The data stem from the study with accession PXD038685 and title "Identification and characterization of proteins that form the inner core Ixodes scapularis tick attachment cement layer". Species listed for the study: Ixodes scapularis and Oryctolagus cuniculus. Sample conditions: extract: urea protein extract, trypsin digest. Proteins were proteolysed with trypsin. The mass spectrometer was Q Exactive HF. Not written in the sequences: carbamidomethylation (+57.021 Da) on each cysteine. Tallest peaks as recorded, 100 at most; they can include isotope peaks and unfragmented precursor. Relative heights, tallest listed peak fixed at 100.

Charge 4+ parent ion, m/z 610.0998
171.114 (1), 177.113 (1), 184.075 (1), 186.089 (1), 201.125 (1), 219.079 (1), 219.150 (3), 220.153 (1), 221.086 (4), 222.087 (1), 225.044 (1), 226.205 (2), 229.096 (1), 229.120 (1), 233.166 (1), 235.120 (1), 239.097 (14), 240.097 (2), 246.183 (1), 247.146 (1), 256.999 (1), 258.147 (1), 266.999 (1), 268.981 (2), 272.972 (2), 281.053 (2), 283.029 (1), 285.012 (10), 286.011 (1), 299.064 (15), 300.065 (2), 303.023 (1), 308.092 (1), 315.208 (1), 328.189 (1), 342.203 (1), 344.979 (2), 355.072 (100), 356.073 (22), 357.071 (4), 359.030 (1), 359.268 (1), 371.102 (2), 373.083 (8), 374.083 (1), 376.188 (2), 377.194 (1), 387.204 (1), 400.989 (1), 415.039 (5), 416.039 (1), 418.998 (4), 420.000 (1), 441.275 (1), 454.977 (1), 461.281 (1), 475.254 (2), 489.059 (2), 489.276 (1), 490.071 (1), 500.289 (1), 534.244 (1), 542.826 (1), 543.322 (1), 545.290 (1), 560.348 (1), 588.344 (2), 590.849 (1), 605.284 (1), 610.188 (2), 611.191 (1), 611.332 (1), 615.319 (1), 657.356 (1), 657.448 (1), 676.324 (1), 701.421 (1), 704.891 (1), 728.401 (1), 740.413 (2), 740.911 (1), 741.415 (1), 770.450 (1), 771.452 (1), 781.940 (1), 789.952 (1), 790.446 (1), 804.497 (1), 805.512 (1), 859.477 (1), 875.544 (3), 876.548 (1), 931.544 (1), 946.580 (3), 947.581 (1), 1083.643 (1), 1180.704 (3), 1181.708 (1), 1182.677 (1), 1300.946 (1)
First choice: VFLDLLSAVANNPHAAFGLQLVK, 90%
Mods: none
Monoisotopic mass: 2436.3529 Da
Cleavages seen: 14 of 22
Source protein: Putative vitellogenin-2 (A0A4D5RGL4)
Location: 386-408
Observed mass: 2436.370 Da
Marked peaks:
mz,ion
219.150,a2
220.153,a2 13C
246.183,y2
247.146,b2
359.268,y3
475.254,b4
560.348,a5
588.344,b5
590.849,y11(2+)
701.421,b6
704.891,y13(2+)
740.413,y14(2+)
740.911,y14(2+) 13C
741.415,y14(2+) 13C2
770.450,b7-H2O
771.452,b7-H2O 13C
789.952,y15(2+)
790.446,y15(2+) 13C
804.497,y7
875.544,y8
876.548,y8 13C
946.580,y9
947.581,y9 13C
1083.643,y10
1180.704,y11
1181.708,y11 13C